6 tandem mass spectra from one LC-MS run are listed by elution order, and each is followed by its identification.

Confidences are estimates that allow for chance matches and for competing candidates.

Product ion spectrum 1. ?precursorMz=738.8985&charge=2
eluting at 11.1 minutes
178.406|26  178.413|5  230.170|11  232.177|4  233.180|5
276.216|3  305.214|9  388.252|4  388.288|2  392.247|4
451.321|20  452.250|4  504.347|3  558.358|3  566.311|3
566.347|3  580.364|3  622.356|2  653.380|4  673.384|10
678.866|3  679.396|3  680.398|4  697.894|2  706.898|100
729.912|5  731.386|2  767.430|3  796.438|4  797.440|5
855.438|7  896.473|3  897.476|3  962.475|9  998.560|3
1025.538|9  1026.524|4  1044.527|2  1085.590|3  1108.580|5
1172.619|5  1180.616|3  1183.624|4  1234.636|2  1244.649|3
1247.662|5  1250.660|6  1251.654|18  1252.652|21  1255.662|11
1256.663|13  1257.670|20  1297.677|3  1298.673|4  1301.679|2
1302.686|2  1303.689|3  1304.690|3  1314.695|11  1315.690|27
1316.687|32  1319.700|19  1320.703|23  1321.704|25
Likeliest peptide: [TMTpro]-M[Oxidation]GIDSSDK[TMTpro]
Probability: 90%
Labelled peaks: {"y1": 451.32, "y2": 566.35, "y3": 653.38, "y5": 855.44, "y7": 1025.54, "b1": 452.25, "b3": 622.36, "b3-CH4SO": 558.36, "b4-CH4SO": 673.38, "b7-CH4SO": 962.48, "prec-CH4SO 2+": 706.90, "tag ion": 305.21}

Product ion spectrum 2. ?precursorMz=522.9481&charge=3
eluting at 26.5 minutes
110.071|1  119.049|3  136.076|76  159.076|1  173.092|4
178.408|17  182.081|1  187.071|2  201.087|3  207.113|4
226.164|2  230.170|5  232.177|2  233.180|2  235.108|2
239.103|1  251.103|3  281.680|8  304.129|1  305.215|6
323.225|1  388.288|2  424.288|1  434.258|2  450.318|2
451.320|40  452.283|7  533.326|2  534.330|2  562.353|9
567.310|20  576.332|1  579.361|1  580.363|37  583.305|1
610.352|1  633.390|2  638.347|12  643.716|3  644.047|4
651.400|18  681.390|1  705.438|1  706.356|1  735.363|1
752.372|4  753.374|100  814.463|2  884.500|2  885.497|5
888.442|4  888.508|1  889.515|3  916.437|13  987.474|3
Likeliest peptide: [TMTpro]-FDADYAEK[TMTpro]
Probability: 99%
Labelled peaks: {"y1": 451.32, "y1 2+": 226.16, "y2": 580.36, "y3": 651.40, "y4": 814.46, "b1": 452.28, "b2": 567.31, "b3": 638.35, "b4": 753.37, "b5": 916.44, "b6": 987.47, "y2-H2O": 562.35, "y2-H2O 2+": 281.68, "y3-H2O": 633.39, "b4-H2O": 735.36, "a1": 424.29, "a3": 610.35, "a5": 888.44, "DA-CO internal": 159.08, "AE-CO internal": 173.09, "DA internal": 187.07, "AE internal": 201.09, "YA-CO internal": 207.11, "YA internal": 235.11, "immonium Y": 136.08, "tag ion": 305.22}

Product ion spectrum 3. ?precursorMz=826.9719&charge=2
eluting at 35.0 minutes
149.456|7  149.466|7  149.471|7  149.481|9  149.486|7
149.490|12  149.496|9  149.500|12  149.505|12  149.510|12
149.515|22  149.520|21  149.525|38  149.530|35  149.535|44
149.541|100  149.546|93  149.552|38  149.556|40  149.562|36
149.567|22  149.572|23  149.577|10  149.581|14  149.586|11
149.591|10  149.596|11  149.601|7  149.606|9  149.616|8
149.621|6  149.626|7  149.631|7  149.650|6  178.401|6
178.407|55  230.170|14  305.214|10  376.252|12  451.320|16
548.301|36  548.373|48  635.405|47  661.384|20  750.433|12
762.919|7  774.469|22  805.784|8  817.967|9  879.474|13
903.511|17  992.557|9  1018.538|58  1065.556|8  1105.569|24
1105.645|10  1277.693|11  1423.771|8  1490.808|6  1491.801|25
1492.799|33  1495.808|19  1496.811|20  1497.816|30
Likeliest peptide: [TMTpro]-AGDLLEDSPK[TMTpro]
Probability: 99%
Labelled peaks: {"y1": 451.32, "y2": 548.37, "y3": 635.41, "y4": 750.43, "y5": 879.47, "y6": 992.56, "y7": 1105.65, "y9": 1277.69, "b1": 376.25, "b3": 548.30, "b4": 661.38, "b5": 774.47, "b6": 903.51, "b7": 1018.54, "b8": 1105.57, "prec-H2O 2+": 817.97, "tag ion": 305.21}

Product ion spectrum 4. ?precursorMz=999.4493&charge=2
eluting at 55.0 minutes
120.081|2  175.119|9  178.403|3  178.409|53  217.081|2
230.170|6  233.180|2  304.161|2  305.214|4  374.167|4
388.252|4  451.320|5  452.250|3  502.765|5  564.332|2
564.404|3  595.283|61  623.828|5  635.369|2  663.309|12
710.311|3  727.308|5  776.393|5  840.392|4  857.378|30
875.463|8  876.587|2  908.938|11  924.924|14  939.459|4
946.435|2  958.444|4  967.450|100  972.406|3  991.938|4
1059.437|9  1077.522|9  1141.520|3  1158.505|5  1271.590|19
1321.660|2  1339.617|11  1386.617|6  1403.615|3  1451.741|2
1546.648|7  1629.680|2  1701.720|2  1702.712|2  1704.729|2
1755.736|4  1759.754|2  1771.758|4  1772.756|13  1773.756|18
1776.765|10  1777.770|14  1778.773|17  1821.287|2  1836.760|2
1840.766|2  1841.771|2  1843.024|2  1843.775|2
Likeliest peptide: [TMTpro]-M[Oxidation]C[Carbamidomethyl]DLVSDFDGFSER
Probability: 99%
Labelled peaks: {"y1": 175.12, "y2": 304.16, "y5": 595.28, "y6": 710.31, "y7": 857.38, "y8": 972.41, "y9": 1059.44, "y10": 1158.51, "y11": 1271.59, "y12": 1386.62, "y13": 1546.65, "b1": 452.25, "b3": 727.31, "b4": 840.39, "b5": 939.46, "b7": 1141.52, "b9": 1403.62, "y3-NH3": 374.17, "b3-CH4SO": 663.31, "b4-CH4SO": 776.39, "b5-CH4SO": 875.46, "b7-CH4SO": 1077.52, "b9-CH4SO": 1339.62, "prec-CH4SO 2+": 967.45, "immonium F": 120.08, "tag ion": 305.21}

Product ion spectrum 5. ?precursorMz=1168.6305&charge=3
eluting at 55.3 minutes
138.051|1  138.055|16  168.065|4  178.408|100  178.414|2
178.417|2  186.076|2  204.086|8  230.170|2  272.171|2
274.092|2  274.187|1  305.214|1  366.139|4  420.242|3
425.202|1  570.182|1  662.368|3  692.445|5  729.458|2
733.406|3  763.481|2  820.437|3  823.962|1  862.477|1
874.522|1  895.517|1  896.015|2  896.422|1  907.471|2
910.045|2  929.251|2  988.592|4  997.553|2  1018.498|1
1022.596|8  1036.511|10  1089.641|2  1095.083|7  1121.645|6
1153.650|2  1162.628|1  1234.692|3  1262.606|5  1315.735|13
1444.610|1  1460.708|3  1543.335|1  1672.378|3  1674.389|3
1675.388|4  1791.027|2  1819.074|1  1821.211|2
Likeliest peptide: [TMTpro]-DLEASSEPEPTPGAAK[TMTpro]PETPQAPPLLPR
Probability: 99%
Labelled peaks: {"y2": 272.17, "y6": 692.45, "y7": 763.48, "y9": 988.59, "y10": 1089.64, "y12": 1315.74, "y13 2+": 874.52, "y14": 1819.07, "y14 2+": 910.05, "y17 2+": 1022.60, "y19 2+": 1121.65, "y21 2+": 1234.69, "b1": 420.24, "b3": 662.37, "b4": 733.41, "b5": 820.44, "b6": 907.47, "b7": 1036.51, "b9": 1262.61, "b11": 1460.71, "b16 2+": 1095.08, "b7-H2O": 1018.50, "prec-H2O 3+": 1162.63, "PEPT internal": 425.20, "PGAAK[TMTpro] internal": 729.46, "tag ion": 305.21}

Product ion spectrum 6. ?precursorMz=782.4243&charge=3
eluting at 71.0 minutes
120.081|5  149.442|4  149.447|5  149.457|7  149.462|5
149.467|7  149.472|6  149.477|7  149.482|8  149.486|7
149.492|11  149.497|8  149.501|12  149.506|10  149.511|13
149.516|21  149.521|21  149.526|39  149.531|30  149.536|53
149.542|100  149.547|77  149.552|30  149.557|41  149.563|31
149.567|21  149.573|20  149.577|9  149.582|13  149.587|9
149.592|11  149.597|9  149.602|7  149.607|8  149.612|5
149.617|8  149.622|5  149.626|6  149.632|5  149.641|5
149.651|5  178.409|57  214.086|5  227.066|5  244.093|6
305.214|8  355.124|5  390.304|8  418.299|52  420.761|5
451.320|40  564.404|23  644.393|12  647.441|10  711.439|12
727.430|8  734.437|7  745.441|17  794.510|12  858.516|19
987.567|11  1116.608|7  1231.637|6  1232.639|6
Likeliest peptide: [TMTpro]-IPETLEEDQQFM[Oxidation]LK[TMTpro]
Probability: 99%
Labelled peaks: {"y1": 451.32, "y2": 564.40, "y3": 711.44, "b1": 418.30, "b3": 644.39, "b4": 745.44, "b6": 987.57, "b7": 1116.61, "b8": 1231.64, "y3-CH4SO": 647.44, "y4-CH4SO": 794.51, "b4-H2O": 727.43, "a1": 390.30, "immonium F": 120.08, "tag ion": 305.21, "b8 13C": 1232.64}

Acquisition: The biological source of the sample is Homo sapiens. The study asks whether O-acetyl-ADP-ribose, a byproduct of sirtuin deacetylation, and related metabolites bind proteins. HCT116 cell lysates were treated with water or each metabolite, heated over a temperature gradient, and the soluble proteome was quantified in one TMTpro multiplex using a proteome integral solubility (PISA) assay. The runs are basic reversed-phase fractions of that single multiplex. Sample details: strain: HCT116; material: cell lysate; extract: soluble fraction after 48-58 °C heat gradient; multiplexed treatments: water control, O-acetyl-ADP-ribose, ADP-ribose, nicotinamide, NAD, AMP (1 mM each). The digest was prepared with trypsin. Instrument: Orbitrap Fusion Lumos, HCD.